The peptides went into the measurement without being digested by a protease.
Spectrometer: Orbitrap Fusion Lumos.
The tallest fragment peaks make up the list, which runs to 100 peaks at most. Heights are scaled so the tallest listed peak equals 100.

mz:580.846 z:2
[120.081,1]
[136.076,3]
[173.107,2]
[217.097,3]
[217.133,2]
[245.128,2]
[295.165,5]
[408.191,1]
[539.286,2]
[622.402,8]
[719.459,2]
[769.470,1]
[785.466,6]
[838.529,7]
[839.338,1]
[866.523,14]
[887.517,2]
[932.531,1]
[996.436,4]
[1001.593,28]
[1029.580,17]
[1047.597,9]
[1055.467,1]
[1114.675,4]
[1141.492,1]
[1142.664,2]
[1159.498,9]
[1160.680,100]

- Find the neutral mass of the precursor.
  Neutral mass = 2 × (m/z − 1.00728) = 1159.677 Da.

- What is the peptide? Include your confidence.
  * (pyro)-QLRLKPFYL 0.99

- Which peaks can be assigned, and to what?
  295.17 -> y2+; 539.29 -> y4+; 622.40 -> b5+; 719.46 -> b6+; 866.52 -> b7+; 1029.58 -> b8+; 838.53 -> a7+; 1001.59 -> a8+; 1160.68 -> prec+; 408.19 -> internal PFY; 120.08 -> F immonium; 136.08 -> Y immonium

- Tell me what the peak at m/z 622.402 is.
  For m/z 622.402, the assignment is b5+: the first 5 residues (QLRLK), charge 1+.

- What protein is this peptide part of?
  Cyclic GMP-AMP synthase (CGAS, Q8N884), residues 351 to 359.

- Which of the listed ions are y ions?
  y2 and y4.